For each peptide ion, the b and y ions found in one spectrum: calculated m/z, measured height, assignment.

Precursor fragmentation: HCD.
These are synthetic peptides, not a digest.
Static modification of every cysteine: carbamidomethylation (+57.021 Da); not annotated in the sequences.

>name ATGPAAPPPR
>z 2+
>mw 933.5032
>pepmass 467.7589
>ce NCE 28
173.092 | 4 "b2"
269.161 | 7 "y5++"
327.166 | 2 "b4"
353.206 | 25 "y7++"
369.224 | 4 "y3"
381.716 | 10 "y8++"
398.203 | 5 "b5"
432.240 | 1 "y9++"
466.277 | 100 "y4"
469.241 | 9 "b6"
537.314 | 16 "y5"
608.352 | 8 "y6"
705.404 | 5 "y7"
762.426 | 10 "y8"

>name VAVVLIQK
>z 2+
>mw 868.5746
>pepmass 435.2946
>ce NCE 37
147.113 | 13 "y1"
171.113 | 100 "b2"
270.181 | 66 "b3"
275.171 | 54 "y2"
369.250 | 2 "b4"
388.255 | 46 "y3"
501.340 | 43 "y4"
600.408 | 29 "y5"
699.476 | 15 "y6"
770.513 | 10 "y7"

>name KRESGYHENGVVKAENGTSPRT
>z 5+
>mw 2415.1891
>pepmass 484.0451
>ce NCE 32
120.066 | 10 "y1"
187.113 | 15 "y3++"
230.629 | 13 "y4++"
276.167 | 5 "y2"
367.841 | 4 "b9+++"
373.219 | 100 "y3"
386.848 | 6 "b10+++"
429.714 | 22 "b7++"
460.251 | 87 "y4"
494.236 | 11 "b8++"
530.773 | 4 "y10++"
551.257 | 10 "b9++"
561.299 | 16 "y5"
562.285 | 14 "b15+++"
579.768 | 36 "b10++"
600.299 | 9 "b16+++"
618.321 | 24 "y6"
619.306 | 7 "b17+++"
620.306 | 9 "y17+++"
629.302 | 29 "b11++"
678.836 | 33 "b12++"

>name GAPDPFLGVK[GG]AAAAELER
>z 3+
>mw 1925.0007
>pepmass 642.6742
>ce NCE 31
129.066 | 13 "b2"
175.119 | 15 "y1"
226.119 | 4 "b3"
304.162 | 7 "y2"
417.246 | 13 "y3"
536.791 | 28 "y9++"
546.288 | 22 "y4"
586.325 | 10 "y10++"
614.836 | 15 "y11++"
617.325 | 46 "y5"
671.378 | 17 "y12++"
688.362 | 66 "y6"
744.912 | 7 "y13++"
755.372 | 3 "b8"
759.400 | 59 "y7"
793.438 | 100 "y14++"
830.437 | 61 "y8"
850.952 | 13 "y15++"
899.478 | 33 "y16++"
1072.575 | 18 "y9"
1171.643 | 5 "y10"
1228.664 | 16 "y11"
1341.749 | 4 "y12"

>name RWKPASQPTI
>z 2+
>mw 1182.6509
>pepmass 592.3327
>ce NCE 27
132.102 | 2 "y1"
233.150 | 6 "y2"
330.202 | 69 "y3"
343.188 | 2 "b2"
427.735 | 9 "b7++"
458.261 | 5 "y4"
471.283 | 21 "b3"
476.262 | 12 "b8++"
526.785 | 35 "b9++"
639.373 | 7 "b5"
713.383 | 13 "y7"
726.405 | 6 "b6"
854.463 | 100 "b7"

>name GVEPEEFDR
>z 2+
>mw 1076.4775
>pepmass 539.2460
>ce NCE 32
157.097 | 42 "b2"
175.119 | 18 "y1"
286.140 | 6 "b3"
290.146 | 9 "y2"
396.680 | 64 "y6++"
437.214 | 20 "y3"
566.257 | 22 "y4"
695.299 | 18 "y5"
792.352 | 100 "y6"
903.373 | 8 "b8"
921.395 | 15 "y7"

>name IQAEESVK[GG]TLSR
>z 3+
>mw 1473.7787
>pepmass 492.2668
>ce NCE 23
175.119 | 3 "y1"
242.150 | 30 "b2"
262.151 | 11 "y2"
359.714 | 26 "y5++"
375.235 | 8 "y3"
409.248 | 6 "y6++"
452.764 | 5 "y7++"
476.283 | 35 "y4"
500.259 | 4 "b8++"
517.285 | 17 "y8++"
571.272 | 4 "b5"
581.807 | 4 "y9++"
617.325 | 100 "y10++"
658.304 | 4 "b6"
681.355 | 26 "y11++"
718.421 | 21 "y5"
757.373 | 4 "b7"
904.521 | 8 "y7"
1033.564 | 3 "y8"

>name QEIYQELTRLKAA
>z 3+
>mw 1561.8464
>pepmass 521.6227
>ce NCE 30
161.092 | 32 "y2"
258.108 | 19 "b2"
289.187 | 5 "y3"
371.193 | 6 "b3"
386.756 | 10 "y7++"
451.277 | 27 "y8++"
515.306 | 46 "y9++"
558.372 | 6 "y5"
596.838 | 100 "y10++"
653.380 | 33 "y11++"
659.420 | 21 "y6"
772.504 | 25 "y7"
901.547 | 26 "y8"
1029.605 | 7 "y9"